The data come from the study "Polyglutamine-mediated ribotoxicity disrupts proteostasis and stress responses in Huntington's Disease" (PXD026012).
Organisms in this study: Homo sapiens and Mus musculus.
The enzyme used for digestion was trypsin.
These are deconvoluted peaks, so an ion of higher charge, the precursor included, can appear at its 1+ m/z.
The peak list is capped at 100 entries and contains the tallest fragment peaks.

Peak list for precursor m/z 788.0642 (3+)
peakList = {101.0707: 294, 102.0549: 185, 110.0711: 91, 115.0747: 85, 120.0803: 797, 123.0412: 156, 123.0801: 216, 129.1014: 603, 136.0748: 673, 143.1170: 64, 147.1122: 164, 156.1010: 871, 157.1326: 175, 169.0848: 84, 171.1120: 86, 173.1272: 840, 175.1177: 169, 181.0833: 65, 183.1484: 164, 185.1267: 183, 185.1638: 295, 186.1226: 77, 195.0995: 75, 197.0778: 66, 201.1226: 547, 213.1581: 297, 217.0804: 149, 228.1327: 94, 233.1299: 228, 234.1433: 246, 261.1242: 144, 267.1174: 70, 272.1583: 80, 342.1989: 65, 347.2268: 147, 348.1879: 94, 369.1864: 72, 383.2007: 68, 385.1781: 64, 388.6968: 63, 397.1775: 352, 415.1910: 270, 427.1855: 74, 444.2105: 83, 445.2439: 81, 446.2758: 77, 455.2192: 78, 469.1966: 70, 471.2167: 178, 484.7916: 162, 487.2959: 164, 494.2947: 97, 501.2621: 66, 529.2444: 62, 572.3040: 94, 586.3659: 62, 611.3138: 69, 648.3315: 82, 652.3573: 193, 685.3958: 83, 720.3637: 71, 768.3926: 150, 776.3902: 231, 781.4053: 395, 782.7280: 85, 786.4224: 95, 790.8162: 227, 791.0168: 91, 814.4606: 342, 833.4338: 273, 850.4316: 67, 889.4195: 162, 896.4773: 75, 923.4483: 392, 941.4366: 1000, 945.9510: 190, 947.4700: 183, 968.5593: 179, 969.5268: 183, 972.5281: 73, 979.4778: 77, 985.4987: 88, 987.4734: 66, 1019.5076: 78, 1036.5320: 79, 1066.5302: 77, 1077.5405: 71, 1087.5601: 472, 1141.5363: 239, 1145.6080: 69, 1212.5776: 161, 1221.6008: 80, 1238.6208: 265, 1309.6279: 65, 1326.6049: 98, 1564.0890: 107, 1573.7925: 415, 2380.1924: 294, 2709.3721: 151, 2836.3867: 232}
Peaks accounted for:
147.1122  y(1)
234.1433  y(2)
347.2268  y(3)
494.2947  y(4)
652.3573  y(6)
781.4053  y(7)
941.4366  y(8)
471.2167  y(8)++
1141.5363  y(9)
1212.5776  y(10)
1326.6049  y(11)
720.3637  y(12)++
217.0804  b(2)
501.2621  b(5)
648.3315  b(6)
776.3902  b(7)
388.6968  b(7)++
923.4483  b(8)
1036.5320  b(9)
1221.6008  b(11)
611.3138  b(11)++
129.1014  y(1)-H2O
1019.5076  b(9)-NH3
348.1879  int FLS
101.0707  imm Q
102.0549  imm E
120.0803  imm F
Top candidate: TDGKVFQFLNAK[+72.0211]C[+57.0215]ESAFLSK (moderate)
Observed mass: 2361.171 Da